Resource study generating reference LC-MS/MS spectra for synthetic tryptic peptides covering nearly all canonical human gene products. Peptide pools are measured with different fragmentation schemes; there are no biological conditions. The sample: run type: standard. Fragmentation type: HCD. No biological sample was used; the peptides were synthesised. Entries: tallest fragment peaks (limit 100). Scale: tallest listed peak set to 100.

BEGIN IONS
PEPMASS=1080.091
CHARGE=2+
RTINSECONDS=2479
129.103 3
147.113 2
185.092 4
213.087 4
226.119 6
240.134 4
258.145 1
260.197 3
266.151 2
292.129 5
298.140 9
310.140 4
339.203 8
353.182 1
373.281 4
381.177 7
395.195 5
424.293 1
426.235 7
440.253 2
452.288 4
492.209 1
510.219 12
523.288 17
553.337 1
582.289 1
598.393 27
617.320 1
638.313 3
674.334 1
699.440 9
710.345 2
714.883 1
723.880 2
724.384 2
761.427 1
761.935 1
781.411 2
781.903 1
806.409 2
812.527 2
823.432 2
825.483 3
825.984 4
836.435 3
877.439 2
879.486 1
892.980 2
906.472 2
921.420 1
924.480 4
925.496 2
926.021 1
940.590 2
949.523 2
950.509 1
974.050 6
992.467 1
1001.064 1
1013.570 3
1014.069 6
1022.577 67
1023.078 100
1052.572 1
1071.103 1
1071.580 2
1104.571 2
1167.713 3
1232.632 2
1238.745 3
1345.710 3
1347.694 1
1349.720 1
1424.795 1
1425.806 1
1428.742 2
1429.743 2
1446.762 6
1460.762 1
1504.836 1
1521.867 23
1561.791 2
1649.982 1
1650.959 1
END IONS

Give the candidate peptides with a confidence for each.
- DPPAEKPGEAGGLQITPQLLK | confident, 99%

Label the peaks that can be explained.
147.113 [y1], 260.197 [y2], 373.281 [y3], 598.393 [y5], 699.440 [y6], 812.527 [y7], 940.590 [y8], 1167.713 [y11], 1238.745 [y12], 1521.867 [y15], 825.483 [y16^2], 974.050 [y19^2], 1022.577 [y20^2], 213.087 [b2], 310.140 [b3], 381.177 [b4], 510.219 [b5], 638.313 [b6], 992.467 [b10], 674.334 [b14^2], 1561.791 [b16], 129.103 [y1-H2O], 1504.836 [y15-NH3], 1013.570 [y20-H2O^2], 1014.069 [y20-NH3^2], 292.129 [b3-H2O], 492.209 [b5-H2O], 185.092 [a2], 353.182 [a4], 1071.580 [prec-NH3^2], 226.119 [int. PQ], 240.134 [int. EK-H2O], 258.145 [int. EK], 266.151 [int. PPA], 298.140 [int. PAE], 339.203 [int. PQL], 395.195 [int. PPAE], 426.235 [int. PAEK], 440.253 [int. QITP], 452.288 [int. PQLL], 523.288 [int. PPAEK], 825.984 [y16^2 isotope], 1023.078 [y20^2 isotope]

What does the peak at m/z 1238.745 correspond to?
You are looking at y12 at m/z 1238.745, which corresponds to the last 12 residues (AGGLQITPQLLK), charge 1+.

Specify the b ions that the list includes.
b2, b3, b4, b5, b6, b10, b14 and b16.

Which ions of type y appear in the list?
y1, y2, y3, y5, y6, y7, y8, y11, y12, y15, y16, y19 and y20.